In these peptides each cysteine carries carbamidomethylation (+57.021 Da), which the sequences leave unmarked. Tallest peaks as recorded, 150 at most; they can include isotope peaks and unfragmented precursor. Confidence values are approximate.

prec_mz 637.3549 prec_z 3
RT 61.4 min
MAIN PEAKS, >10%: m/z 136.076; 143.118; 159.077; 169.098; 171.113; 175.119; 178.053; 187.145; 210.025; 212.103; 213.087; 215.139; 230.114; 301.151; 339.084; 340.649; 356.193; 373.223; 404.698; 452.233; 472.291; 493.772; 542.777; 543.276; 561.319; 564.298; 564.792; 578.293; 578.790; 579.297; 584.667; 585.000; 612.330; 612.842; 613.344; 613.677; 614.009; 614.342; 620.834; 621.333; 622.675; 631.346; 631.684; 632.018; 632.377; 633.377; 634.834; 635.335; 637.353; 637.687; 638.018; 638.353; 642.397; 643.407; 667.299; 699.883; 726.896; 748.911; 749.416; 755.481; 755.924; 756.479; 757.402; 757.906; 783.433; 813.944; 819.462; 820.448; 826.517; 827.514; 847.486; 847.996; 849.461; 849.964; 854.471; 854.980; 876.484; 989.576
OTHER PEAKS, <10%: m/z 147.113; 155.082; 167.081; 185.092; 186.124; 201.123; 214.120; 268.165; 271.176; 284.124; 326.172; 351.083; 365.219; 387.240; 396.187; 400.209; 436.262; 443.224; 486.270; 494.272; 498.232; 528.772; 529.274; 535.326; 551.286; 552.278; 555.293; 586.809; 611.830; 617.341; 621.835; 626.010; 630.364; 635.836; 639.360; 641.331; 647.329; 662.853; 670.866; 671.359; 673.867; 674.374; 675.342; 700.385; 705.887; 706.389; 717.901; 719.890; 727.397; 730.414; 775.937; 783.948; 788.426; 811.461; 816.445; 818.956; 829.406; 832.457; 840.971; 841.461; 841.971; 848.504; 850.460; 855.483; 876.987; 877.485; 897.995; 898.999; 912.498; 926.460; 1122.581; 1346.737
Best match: ASAALLDKLYALGLVPTR + a calcium ion in place of two protons (+37.947 Da) (site open) - 90%
Observed mass: 1909.043 Da
What each peak is:
637.687 → precursor+++ iso1
642.397 → y6+
637.353 → precursor+++
638.018 → precursor+++ iso2
578.293 → b11++
755.481 → y7+
634.834 → b12++
826.517 → y8+
175.119 → y1+
613.677 → y17+++
542.777 → b10++
631.684 → precursor-H2O+++ iso1
631.346 → precursor-H2O+++
373.223 → y3+
635.335 → b12++ iso1
638.353 → precursor+++ iso3
632.018 → precursor-H2O+++ iso2
356.193 → y3-NH3+
452.233 → b9-H2O++
756.479 → y7+ iso1
614.342 → y17+++ iso2
614.009 → y17+++ iso1
212.103 → b3-H2O+
989.576 → y9+
578.790 → b11++ iso1
876.484 → y16++
749.416 → y13++ iso1
579.297 → b11++ iso2
301.151 → b4+
472.291 → y4+
230.114 → b3+
159.077 → b2+
827.514 → y8+ iso1
585.000 → y16+++ iso1
404.698 → b8++
748.911 → y13++
136.076 → Y immonium
543.276 → b10++ iso1
584.667 → y16+++
840.971 → y15++
877.485 → y16++ iso2
396.187 → b8-NH3++
832.457 → y15-NH3++
719.890 → b14++
635.836 → b12++ iso2
876.987 → y16++ iso1

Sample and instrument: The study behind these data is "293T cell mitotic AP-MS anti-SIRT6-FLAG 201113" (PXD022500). Sample source (organism): Homo sapiens. Sample details: strain: HEK293T; material: cells; treatment: paclitaxel (mitotic arrest); time: mitosis; medium: DMEM with 10% fetal bovine serum; extract: anti-FLAG immunoprecipitation, in-gel digest. The sample was digested using trypsin. Spectra were acquired by HCD fragmentation; the instrument was Q Exactive HF.